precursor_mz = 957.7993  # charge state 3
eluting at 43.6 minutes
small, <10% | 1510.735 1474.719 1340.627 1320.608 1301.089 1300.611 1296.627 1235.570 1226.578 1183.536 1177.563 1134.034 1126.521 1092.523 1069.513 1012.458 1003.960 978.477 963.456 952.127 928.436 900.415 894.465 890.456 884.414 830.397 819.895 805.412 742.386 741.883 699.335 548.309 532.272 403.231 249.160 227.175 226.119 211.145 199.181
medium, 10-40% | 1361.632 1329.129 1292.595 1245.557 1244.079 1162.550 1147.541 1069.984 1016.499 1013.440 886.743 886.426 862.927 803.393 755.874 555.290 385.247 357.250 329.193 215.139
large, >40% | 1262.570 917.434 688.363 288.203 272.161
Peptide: TLGLYGKDQQEAALVDMVNDGVEDLR + a sodium ion in place of a proton (+21.982 Da) (site open)
Estimated confidence: 0.90
Protein match: Glutathione S-transferase P (GSTP1, P09211) | Measured neutral mass: 2870.376 Da
Labelled peaks: 215.139 = b2, 272.161 = b3, 288.203 = y2, 357.250 = a4, 385.247 = b4, 403.231 = y3, 532.272 = y4, 548.309 = b5, 688.363 = y6, 699.335 = b13^2, 755.874 = b14^2, 803.393 = y7, 805.412 = b15^2, 862.927 = b16^2, 884.414 = y16^2, 886.426 = y24^3, 900.415 = y8-NH3, 917.434 = y8, 952.127 = precursor-NH3^3, 1003.960 = y18-NH3^2, 1016.499 = y9, 1069.984 = y19^2, 1092.523 = b20^2, 1134.034 = y20^2, 1147.541 = y10, 1162.550 = y21^2, 1226.578 = b23-NH3^2, 1235.570 = y22-NH3^2, 1244.079 = y22^2, 1262.570 = y11, 1292.595 = b24^2, 1300.611 = y23^2, 1320.608 = y24-NH3^2, 1329.129 = y24^2, 1340.627 = b25-NH3^2, 1361.632 = y12, 1474.719 = y13, 1510.735 = b14

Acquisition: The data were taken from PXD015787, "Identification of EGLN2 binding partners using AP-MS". Species of origin: Homo sapiens. GST pull-down from cell lysates; proteins reduced, alkylated and trypsin-digested overnight; peptides desalted and analysed by nanoLC-MS/MS on Easy nLC 1000 coupled to Q Exactive HF. Sample details: material: cell lysate GST pull-down; extract: GST affinity purification, tryptic peptides. The protease here was trypsin. Which fragmentation method? HCD.